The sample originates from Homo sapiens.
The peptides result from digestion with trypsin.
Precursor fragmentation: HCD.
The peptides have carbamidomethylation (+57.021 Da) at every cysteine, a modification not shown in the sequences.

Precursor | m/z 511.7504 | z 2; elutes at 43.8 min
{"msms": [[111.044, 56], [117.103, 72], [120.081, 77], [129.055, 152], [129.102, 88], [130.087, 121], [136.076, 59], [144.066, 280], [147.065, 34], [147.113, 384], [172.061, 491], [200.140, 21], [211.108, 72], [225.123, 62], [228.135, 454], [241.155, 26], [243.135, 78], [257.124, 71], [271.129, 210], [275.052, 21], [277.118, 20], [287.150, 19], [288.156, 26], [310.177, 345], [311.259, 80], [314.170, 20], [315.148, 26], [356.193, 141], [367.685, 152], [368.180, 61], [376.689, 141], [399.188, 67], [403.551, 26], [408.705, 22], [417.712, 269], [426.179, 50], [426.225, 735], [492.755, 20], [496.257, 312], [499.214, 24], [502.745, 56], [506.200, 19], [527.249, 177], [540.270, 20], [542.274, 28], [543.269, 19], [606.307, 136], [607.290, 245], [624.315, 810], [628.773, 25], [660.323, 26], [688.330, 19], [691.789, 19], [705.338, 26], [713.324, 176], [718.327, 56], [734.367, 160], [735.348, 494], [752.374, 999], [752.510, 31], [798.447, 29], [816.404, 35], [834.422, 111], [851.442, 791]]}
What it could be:
1. (ac)-EVQQWYK - 0.99
Modifications: acetylation on the N-terminus | Elemental formula: C48H67N11O14 | Mass error: -0.6 ppm | Intensity explained: 85% | Backbone bonds with an ion: 6 of 6 | Protein match: Neuronal calcium sensor 1 (NCS1, P62166) | Organism: Homo sapiens | Order taken from the database: none
Ion assignments: y1-H2O+ (129.102); y1-NH3+ (130.087); immonium Y (136.076); a1+ (144.066); y1+ (147.113); b1+ (172.061); internal VQ-CO (200.140); internal VQ (228.135); a2+ (243.135); internal QQ (257.124); b2+ (271.129); internal QW-CO (287.150); y2+ (310.177); internal QW (315.148); internal VQQ (356.193); y5-NH3++ (368.180); y5++ (376.689); b3+ (399.188); y6-NH3++ (417.712); y6++ (426.225); y3+ (496.257); precursor-H2O++ (502.745); b4+ (527.249); internal VQQW (542.274); y4-H2O+ (606.307); y4-NH3+ (607.290); y4+ (624.315); b5+ (713.324); y5-NH3+ (735.348); y5+ (752.374); y6-NH3+ (834.422); y6+ (851.442)